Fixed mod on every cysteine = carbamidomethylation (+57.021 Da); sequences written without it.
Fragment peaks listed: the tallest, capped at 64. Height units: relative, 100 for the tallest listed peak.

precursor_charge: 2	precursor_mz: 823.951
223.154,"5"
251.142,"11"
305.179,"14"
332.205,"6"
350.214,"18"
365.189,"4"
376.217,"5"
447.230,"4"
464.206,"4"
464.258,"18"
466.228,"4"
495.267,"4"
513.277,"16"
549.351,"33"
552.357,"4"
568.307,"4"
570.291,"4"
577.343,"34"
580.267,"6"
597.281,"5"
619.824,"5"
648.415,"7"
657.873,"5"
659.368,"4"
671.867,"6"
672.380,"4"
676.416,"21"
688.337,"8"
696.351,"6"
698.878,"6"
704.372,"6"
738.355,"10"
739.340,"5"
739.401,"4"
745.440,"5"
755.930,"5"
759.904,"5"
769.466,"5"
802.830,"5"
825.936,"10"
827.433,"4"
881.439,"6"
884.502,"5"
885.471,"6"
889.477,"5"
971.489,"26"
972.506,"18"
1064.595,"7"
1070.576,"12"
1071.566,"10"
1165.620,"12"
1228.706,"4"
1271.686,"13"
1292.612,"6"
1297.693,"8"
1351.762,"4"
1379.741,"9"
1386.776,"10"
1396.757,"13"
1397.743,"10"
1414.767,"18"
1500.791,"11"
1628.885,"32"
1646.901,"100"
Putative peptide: HIVNIVSGSLNHAASK (confidence 99%)
Monoisotopic mass: 1645.8900 Da; Share of listed intensity explained: 61%; Backbone bonds with an ion: 10 of 15; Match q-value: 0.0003; Protein's organism: Homo sapiens; Neutral mass: 1645.887 Da; Termini: one end was not made by the enzyme; Residues the ladder does not order: H1-I2, S7-G8, S9-N11, A14-S15
Assignments:
- 305.179: y3
- 376.217: y4
- 513.277: y5
- 827.433: y8
- 971.489: y10
- 1070.576: y11
- 1297.693: y13
- 1396.757: y14
- 698.878: y14++
- 350.214: b3
- 464.258: b4
- 577.343: b5
- 676.416: b6
- 1271.686: b12
- 671.867: b13++
- 1500.791: b15
- 495.267: y5-H2O
- 1165.620: y12-H2O
- 1379.741: y14-NH3
- 332.205: b3-H2O
- 447.230: b4-NH3
- 745.440: b7-H2O
- 889.477: b9-H2O
- 223.154: a2
- 549.351: a5
- 648.415: a6
- 1646.901: precursor

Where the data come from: The sample derives from Homo sapiens. Proteolytic enzyme: trypsin. MS used: timsTOF Pro. Peaks come from MaxQuant's processed lists, in which most multiply charged fragments are given as 1+.